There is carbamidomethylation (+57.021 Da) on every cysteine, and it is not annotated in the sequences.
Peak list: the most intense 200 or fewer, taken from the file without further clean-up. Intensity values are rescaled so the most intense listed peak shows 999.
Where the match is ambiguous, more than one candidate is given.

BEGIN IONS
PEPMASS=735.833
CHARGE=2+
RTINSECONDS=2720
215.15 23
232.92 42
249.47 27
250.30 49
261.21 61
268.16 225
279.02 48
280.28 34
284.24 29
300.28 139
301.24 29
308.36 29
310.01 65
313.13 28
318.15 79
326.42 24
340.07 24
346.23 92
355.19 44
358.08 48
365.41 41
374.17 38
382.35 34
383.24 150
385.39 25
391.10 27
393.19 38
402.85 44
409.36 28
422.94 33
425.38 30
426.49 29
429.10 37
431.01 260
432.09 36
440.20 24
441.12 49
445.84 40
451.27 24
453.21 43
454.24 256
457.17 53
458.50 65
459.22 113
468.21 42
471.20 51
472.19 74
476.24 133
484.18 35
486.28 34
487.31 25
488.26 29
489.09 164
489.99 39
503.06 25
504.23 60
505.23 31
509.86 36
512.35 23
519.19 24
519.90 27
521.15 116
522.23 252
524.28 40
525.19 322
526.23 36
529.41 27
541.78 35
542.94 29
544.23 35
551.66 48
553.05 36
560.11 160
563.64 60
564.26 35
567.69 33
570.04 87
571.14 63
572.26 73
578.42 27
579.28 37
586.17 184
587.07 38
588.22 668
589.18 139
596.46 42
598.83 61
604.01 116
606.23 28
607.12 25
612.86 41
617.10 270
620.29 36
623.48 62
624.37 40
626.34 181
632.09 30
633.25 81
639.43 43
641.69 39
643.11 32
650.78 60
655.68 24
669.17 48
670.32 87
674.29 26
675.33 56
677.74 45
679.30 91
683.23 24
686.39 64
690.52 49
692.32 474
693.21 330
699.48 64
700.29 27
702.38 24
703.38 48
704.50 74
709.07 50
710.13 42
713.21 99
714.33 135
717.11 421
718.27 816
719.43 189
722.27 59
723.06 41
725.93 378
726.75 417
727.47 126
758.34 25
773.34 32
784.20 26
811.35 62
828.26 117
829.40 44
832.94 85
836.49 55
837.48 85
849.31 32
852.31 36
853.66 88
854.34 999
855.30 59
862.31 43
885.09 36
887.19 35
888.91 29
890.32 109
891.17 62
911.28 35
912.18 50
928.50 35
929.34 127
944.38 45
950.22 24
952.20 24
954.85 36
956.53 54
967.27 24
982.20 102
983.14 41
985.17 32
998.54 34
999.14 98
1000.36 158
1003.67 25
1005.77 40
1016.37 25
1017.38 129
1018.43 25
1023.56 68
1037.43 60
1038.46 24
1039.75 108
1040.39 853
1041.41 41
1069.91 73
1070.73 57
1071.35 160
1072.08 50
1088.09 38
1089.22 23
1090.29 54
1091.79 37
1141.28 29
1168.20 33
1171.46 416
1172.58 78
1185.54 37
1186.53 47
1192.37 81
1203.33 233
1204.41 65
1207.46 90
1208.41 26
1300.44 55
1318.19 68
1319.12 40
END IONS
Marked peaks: y2 (268.16), y3 (383.24), y4 (454.24), y5 (525.19), y6 (626.34), y8 (854.34), y9 (1040.39), y10 (1171.46), y10 2+ (586.17), y12 2+ (679.30), b3 (300.28), b4 (431.01), b5 (617.10), b9 (1017.38), b11 (1203.33), b6-H2O (713.21), b6-NH3 (714.33), b7-NH3 (828.26), b8-NH3 (929.34), b9-NH3 (1000.36), b10-NH3 (1071.35), precursor-H2O 2+ (726.75), b4 iso1 (432.09), y5 iso1 (526.23), b7-NH3 iso1 (829.40), y8 iso1 (855.30), b9 iso1 (1018.43), y9 iso1 (1041.41), y10 iso1 (1172.58), b11 iso1 (1204.41)
Best match: LGEMWNNTAADDK[Label:13C(6)]
Confidence in the match: confident, 99%
Competing matches: none close
Monoisotopic mass: 1469.6552 Da | Cleavages seen: 9 of 12 | Stretches of unproven order: G2-E3, D12-K13

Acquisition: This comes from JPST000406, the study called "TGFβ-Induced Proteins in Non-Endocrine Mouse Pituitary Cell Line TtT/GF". Sample organism: Mus musculus. The sample: strain: TtT/GF; material: cultured cells; silac mix: vehicle (light) and TGFβ (heavy); fraction: fraction 2. Proteins were digested with trypsin. The peptides were measured on LTQ Orbitrap. Expect fragment mass errors of up to 0.5 m/z.